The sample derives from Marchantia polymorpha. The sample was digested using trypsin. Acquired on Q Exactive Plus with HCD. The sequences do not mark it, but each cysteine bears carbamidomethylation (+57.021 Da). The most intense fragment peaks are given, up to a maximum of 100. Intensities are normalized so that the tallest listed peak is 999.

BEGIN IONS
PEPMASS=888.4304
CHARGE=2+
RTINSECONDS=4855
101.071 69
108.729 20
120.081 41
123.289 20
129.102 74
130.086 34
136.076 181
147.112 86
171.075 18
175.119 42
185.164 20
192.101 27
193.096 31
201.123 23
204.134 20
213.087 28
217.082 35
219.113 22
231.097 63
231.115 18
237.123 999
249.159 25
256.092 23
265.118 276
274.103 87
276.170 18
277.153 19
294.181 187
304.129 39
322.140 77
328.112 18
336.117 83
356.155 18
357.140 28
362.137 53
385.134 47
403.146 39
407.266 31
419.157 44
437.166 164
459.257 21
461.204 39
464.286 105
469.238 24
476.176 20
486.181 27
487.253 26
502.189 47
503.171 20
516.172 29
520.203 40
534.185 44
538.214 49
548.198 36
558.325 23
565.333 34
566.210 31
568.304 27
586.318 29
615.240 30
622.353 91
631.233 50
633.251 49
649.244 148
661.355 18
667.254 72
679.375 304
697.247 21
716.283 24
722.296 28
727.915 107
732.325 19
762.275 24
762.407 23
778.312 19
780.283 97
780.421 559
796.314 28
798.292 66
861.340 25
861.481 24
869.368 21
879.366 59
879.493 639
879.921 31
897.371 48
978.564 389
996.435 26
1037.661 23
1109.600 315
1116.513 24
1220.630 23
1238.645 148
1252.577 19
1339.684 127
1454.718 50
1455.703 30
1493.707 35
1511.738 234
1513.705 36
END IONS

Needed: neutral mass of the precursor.
A neutral mass of 1774.846 Da follows from (m/z − 1.00728) × 2.

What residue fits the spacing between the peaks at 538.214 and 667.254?
Between the peaks lies a gap of 129.040, matching glutamate (E), for which the residue mass is 129.043.

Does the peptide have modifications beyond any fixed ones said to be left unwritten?
No, none.

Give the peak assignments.
147.11  y1+
294.18  y2+
407.27  y3+
464.29  y4+
565.33  y5+
622.35  y6+
679.38  y7+
780.42  y8+
879.49  y9+
978.56  y10+
1109.60  y11+
1238.65  y12+
1339.68  y13+
1454.72  y14+
1511.74  y15+
265.12  b2+
322.14  b3+
437.17  b4+
538.21  b5+
667.25  b6+
798.29  b7+
897.37  b8+
996.44  b9+
129.10  y1-H2O+
130.09  y1-NH3+
276.17  y2-H2O+
277.15  y2-NH3+
762.41  y8-H2O+
861.48  y9-H2O+
1220.63  y12-H2O+
304.13  b3-H2O+
419.16  b4-H2O+
520.20  b5-H2O+
649.24  b6-H2O+
780.28  b7-H2O+
237.12  a2+
869.37  a8+
879.92  parent-NH3++
201.12  internal VT
213.09  internal TE-H2O
217.08  internal DT
231.10  internal TE
231.12  internal MV
256.09  internal GDT-H2O
274.10  internal GDT
336.12  internal YGD
362.14  internal TEM
403.15  internal GDTE
461.20  internal TEMV
120.08  Imm-F
136.08  Imm-Y

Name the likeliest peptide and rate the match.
{"TYGDTEMVVTGGTGIFK": 0.99}

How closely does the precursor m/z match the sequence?
The m/z calculates to 888.4297, so the error is +0.8 ppm.

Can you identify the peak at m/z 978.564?
m/z 978.564 is y10+: the last 10 residues (VVTGGTGIFK), charge 1+.

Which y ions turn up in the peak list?
y1, y2, y3, y4, y5, y6, y7, y8, y9, y10, y11, y12, y13, y14 and y15.

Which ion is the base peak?
It is a2+ at m/z 237.123: the first 2 residues (TY), charge 1+, minus CO.